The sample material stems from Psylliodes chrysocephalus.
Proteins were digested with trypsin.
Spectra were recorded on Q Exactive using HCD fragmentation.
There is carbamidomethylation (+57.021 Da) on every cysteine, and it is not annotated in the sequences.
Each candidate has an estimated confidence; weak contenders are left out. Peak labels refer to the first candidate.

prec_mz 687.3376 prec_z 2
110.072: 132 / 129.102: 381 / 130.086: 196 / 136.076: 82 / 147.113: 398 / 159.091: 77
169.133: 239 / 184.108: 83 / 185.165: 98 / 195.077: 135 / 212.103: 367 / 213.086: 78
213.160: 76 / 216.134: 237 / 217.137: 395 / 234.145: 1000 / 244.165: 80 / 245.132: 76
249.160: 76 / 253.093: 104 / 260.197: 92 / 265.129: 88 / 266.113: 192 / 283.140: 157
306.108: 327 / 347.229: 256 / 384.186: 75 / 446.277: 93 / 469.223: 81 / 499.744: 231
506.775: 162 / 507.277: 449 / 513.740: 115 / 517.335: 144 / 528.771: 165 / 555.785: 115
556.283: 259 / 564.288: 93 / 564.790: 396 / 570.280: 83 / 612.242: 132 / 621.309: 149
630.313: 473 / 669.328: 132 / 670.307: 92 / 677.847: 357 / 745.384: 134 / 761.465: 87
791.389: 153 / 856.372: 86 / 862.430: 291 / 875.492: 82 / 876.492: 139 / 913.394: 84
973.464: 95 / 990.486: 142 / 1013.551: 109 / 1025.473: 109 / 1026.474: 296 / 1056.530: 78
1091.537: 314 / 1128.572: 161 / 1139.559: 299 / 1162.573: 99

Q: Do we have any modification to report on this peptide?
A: No.

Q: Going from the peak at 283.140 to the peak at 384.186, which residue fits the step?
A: The gap equals 101.046 and corresponds to threonine (T), which has a residue mass of 101.048.

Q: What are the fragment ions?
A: y1 (147.113), y2 (260.197), y3 (446.277), y6 (791.389), y7 (862.430), y8 (990.486), y9 (1091.537), y10 (1162.573), y11^2 (630.313), b2 (212.103), b3 (283.140), b4 (384.186), y1-H2O (129.102), y1-NH3 (130.086), y8-NH3 (973.464), y11-H2O^2 (621.309), b2-NH3 (195.077), b3-H2O (265.129), b3-NH3 (266.113), a2 (184.108), immonium W (159.091)

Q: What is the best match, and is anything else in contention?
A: NPATQASEEWLK
Confidence in the match: 99%